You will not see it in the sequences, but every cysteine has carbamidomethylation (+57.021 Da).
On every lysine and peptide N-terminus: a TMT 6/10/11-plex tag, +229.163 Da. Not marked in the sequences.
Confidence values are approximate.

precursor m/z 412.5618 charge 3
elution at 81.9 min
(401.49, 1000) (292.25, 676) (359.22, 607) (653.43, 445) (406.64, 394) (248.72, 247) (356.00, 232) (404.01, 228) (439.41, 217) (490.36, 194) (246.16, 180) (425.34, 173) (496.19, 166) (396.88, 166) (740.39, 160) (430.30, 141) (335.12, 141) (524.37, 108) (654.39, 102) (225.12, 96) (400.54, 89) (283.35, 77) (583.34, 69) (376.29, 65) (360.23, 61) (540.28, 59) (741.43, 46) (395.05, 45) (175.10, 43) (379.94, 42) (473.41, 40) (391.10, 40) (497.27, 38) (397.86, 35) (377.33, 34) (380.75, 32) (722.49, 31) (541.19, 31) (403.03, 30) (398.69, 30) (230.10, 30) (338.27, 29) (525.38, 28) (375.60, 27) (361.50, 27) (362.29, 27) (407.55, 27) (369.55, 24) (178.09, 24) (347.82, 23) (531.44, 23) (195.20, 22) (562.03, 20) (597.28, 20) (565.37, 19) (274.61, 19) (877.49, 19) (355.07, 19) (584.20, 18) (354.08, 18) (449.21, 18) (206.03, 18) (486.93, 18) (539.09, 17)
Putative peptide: FFESHIAR [99%]
Modified residues: only the fixed ones; Calculated mass: 1234.6661 Da; Mass error: -2.1 ppm; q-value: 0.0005; Protein match: Stromal cell-derived factor 1 (Cxcl12, P40224); Taxon: Mus musculus; Measured neutral mass: 1234.664 Da
Annotated peaks:
  175.10 y1
  246.16 y2
  359.22 y3
  248.72 y4(2+)
  583.34 y5
  292.25 y5(2+)
  524.37 b2
  653.43 b3
  740.39 b4
  877.49 b5
  439.41 b5(2+)
  531.44 b7(2+)
  430.30 y7(2+) or b5-18(2+)
  406.64 precursor-18(3+)
  360.23 y3+i
  525.38 b2+i
  584.20 y5+i
  654.39 b3+i
  741.43 b4+i

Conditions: This one is from Mus musculus. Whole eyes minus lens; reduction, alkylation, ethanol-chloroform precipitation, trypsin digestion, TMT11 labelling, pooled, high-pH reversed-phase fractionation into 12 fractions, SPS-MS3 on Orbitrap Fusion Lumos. The enzyme used for digestion was trypsin. The peptide ions were fragmented by CID; the mass spectrometer was Orbitrap Fusion Lumos. Fragments were measured at unit resolution, so match them within 0.5 m/z.